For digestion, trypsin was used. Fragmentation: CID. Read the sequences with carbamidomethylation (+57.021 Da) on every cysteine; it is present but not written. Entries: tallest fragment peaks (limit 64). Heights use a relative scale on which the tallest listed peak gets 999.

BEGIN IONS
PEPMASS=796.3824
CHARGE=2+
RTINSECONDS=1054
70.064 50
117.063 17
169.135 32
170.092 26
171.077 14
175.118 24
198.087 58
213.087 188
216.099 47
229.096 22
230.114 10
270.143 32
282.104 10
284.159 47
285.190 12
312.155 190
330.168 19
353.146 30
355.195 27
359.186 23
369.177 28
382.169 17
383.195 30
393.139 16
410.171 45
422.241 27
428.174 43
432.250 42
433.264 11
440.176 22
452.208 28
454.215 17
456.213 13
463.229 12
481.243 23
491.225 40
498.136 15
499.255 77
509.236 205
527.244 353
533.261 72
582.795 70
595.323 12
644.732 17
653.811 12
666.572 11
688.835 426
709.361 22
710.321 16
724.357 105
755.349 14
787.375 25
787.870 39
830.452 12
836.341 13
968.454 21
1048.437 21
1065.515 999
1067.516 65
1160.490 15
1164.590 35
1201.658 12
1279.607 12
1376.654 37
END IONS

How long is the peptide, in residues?
15 residues in total.

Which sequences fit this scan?
GSAPDVPMQNYGSLR, 99%

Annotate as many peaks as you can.
immonium P = 70.064; y1 = 175.118; b3-H2O = 198.087; internal-PD = 213.087; b3 = 216.099; internal-PDV = 312.155; internal-APDV = 383.195; b5-H2O = 410.171; b5 = 428.174; y4 = 432.250; b6-H2O = 509.236; b6 = 527.244; y9²⁺ = 533.261; y10²⁺ = 582.795; y5 = 595.323; y12²⁺ = 688.835; y6 = 709.361; y13²⁺ = 724.357; b8 = 755.349; parent-H2O²⁺ = 787.375; parent-NH3²⁺ = 787.870; y8 = 968.454; y9 = 1065.515; b11 = 1160.490; y10 = 1164.590; y11 = 1279.607; y12 = 1376.654

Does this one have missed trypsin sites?
Zero.

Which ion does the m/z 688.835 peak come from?
You are looking at y12²⁺ at m/z 688.835, which corresponds to the last 12 residues (PDVPMQNYGSLR), charge 2+.

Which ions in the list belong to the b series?
b3, b5, b6, b8 and b11.